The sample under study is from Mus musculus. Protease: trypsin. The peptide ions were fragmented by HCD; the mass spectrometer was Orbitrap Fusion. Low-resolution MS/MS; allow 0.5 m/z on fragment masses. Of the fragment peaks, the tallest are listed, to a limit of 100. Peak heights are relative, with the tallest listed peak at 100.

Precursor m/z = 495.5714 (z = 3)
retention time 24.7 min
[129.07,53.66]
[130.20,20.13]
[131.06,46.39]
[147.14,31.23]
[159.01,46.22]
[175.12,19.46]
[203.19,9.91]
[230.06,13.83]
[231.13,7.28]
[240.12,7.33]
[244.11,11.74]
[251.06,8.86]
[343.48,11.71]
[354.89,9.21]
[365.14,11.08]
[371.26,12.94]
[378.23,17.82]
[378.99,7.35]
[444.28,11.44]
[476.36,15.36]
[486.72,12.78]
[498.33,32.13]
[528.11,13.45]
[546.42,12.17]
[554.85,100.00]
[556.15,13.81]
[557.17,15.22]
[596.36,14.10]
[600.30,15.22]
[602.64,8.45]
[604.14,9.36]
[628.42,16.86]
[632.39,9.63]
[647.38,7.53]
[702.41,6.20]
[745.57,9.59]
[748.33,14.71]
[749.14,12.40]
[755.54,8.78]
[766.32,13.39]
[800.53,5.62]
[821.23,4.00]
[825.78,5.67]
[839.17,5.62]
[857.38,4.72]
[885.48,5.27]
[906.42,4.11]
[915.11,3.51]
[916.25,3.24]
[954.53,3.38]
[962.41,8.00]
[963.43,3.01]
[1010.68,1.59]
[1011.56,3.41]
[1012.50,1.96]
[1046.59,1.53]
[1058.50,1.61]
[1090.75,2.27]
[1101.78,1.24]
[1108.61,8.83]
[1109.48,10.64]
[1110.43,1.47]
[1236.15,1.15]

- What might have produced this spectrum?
  SAAFPGDHEETPVK, probability 99%

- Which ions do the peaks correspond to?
  m/z 554.85: y10++
m/z 129.07: y1-H2O
m/z 131.06: a2
m/z 159.01: b2
m/z 147.14: y1
m/z 628.42: y11++
m/z 230.06: b3
m/z 444.28: y4
m/z 1108.61: y10
m/z 702.41: y6
m/z 1011.56: y9
m/z 954.53: y8
m/z 1012.50: y9 isotope

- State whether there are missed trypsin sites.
  Zero.

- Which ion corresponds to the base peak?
  The signal at m/z 554.85 is annotated y10++: the last 10 residues (PGDHEETPVK), charge 2+.

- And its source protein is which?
  Isoform 3 of Phosphatase and actin regulator 1 (Phactr1, Q2M3X8-3), residues 246 to 259.